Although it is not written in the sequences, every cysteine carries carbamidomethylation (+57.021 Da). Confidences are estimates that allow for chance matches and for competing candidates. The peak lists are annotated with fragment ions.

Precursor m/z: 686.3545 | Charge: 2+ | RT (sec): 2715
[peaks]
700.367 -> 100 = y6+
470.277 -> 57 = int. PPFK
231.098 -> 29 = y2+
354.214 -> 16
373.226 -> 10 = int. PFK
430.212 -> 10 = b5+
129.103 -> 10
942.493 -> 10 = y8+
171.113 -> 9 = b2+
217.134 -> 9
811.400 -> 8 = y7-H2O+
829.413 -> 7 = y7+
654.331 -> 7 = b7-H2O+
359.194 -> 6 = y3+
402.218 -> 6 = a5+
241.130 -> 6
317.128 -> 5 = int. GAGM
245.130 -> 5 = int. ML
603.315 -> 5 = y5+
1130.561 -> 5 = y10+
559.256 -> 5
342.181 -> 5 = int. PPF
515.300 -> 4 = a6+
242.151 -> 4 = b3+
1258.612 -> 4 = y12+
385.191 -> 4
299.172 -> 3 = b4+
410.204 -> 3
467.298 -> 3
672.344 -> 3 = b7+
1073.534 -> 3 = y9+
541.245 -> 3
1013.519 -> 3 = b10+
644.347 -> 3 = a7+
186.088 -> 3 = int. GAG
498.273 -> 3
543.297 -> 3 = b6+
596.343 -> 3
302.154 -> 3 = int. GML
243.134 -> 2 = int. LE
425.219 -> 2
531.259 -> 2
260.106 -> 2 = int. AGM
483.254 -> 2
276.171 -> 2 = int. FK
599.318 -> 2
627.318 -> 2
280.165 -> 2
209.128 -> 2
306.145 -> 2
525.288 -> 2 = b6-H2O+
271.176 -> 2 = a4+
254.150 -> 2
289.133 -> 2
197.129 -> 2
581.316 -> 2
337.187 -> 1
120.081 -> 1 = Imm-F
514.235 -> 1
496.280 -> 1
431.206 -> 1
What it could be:
1. LGAGMLEPPFKPD 0.99
Modifications: none; Elemental formula: C63H98N14O18S; Precursor mass error: +2.9 ppm; Share of listed intensity explained: 78%; Protein match: G protein-coupled receptor kinase 6 (GRK6, P43250); Location: 456-468; Observed mass: 1370.694 Da; Stretches of unproven order: P9-F10, P12-D13

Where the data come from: The sample derives from Homo sapiens. Fragmentation: HCD.